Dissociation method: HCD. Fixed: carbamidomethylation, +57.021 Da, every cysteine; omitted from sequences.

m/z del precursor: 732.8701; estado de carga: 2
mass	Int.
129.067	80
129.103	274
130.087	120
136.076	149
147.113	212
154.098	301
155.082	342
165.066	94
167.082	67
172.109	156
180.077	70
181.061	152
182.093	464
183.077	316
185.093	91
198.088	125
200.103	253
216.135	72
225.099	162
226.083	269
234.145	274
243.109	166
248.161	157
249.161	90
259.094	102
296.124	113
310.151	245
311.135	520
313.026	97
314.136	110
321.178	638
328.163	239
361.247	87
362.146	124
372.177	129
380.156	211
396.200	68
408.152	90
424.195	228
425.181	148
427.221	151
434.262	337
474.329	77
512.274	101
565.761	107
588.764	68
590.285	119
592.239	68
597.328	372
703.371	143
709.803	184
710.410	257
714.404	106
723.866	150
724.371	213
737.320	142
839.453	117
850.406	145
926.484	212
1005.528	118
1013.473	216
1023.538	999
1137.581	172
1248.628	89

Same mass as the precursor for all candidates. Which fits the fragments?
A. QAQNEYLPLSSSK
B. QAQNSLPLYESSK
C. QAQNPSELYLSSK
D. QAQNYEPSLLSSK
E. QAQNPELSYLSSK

Choice C, QAQNPSELYLSSK. Matched b and y ions: 8 for A, 8 for B, 13 for C, 9 for D and 11 for E.

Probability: 0.99
Assigned peaks:
y_1 147.113
y_2 234.145
y_3 321.178
y_4 434.262
y_5 597.328
y_6 710.410
y_7 839.453
y_8 926.484
y_9 1023.538
y_9²⁺ 512.274
y_10 1137.581
b_2 200.103
b_3 328.163
y_1-H2O 129.103
y_1-NH3 130.087
y_2-H2O 216.135
y_9-H2O 1005.528
b_2-H2O 182.093
b_2-NH3 183.077
b_3-H2O 310.151
b_3-NH3 311.135
b_4-H2O 424.195
b_4-NH3 425.181
b_7-H2O 737.320
b_8-H2O 850.406
b_9-H2O 1013.473
a_2 172.109
precursor-H2O²⁺ 723.866
PS-H2O internal 167.082
PS internal 185.093
QN internal 243.109
PSE-H2O internal 296.124
PSE internal 314.136
PSEL internal 427.221
PSELY internal 590.285
PSELYL internal 703.371
immonium Y 136.076
precursor-H2O²⁺ M+1 724.371